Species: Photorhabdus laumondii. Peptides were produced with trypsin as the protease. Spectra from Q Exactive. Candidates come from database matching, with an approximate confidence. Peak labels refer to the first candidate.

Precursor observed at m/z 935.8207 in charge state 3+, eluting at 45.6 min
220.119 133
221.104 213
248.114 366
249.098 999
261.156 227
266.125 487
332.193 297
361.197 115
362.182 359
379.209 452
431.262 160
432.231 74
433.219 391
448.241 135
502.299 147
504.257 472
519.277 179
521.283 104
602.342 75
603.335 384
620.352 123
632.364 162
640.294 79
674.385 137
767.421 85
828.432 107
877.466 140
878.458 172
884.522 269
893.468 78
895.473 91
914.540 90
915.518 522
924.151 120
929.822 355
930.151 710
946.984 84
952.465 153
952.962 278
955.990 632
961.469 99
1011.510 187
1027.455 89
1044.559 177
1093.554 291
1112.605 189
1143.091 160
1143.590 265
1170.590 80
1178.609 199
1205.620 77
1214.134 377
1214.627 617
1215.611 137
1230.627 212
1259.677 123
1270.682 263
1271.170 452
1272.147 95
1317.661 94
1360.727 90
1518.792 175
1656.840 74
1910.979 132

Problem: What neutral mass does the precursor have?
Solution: First m/z − 1.00728, then × 3: 2804.440 Da.

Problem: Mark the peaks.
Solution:
b2-H2O: 248.114
b2-NH3: 249.098
y2: 261.156
b2: 266.125
y3: 332.193
b3-H2O: 361.197
b3-NH3: 362.182
b3: 379.209
y4: 431.262
b4-NH3: 433.219
b8 2+: 448.241
y5: 502.299
b5-NH3: 504.257
b5: 521.283
b6-H2O: 602.342
b6: 620.352
y7: 674.385
b7: 767.421
y17 2+: 828.432
b8-H2O: 877.466
b8-NH3: 878.458
y9: 884.522
b8: 895.473
p-H2O 3+: 929.822
p-NH3 3+: 930.151
y20-H2O 2+: 946.984
b19-H2O 2+: 952.465
b19-NH3 2+: 952.962
y20 2+: 955.990
b19 2+: 961.469
y21-NH3 2+: 1011.510
y22 2+: 1093.554
y12: 1112.605
y23 2+: 1143.091
y23 2+ 13C: 1143.590
y24 2+: 1178.609
y25-NH3 2+: 1205.620
y25 2+: 1214.134
y25 2+ 13C: 1214.627
y13: 1259.677
y14: 1360.727
y16: 1518.792
y20: 1910.979

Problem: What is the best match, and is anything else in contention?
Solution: QHIAAVFQPGTHGTTFGGNPLATAVANK 0.99

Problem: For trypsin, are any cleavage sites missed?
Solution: No site was missed.

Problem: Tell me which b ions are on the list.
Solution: b2, b3, b5, b6, b7, b8 and b19.

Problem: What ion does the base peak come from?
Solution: Peak at m/z 249.098, assigned b2-NH3: the first 2 residues (QH), charge 1+ after loss of ammonia.

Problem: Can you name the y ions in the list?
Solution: y2, y3, y4, y5, y7, y9, y12, y13, y14, y16, y17, y20, y22, y23, y24 and y25.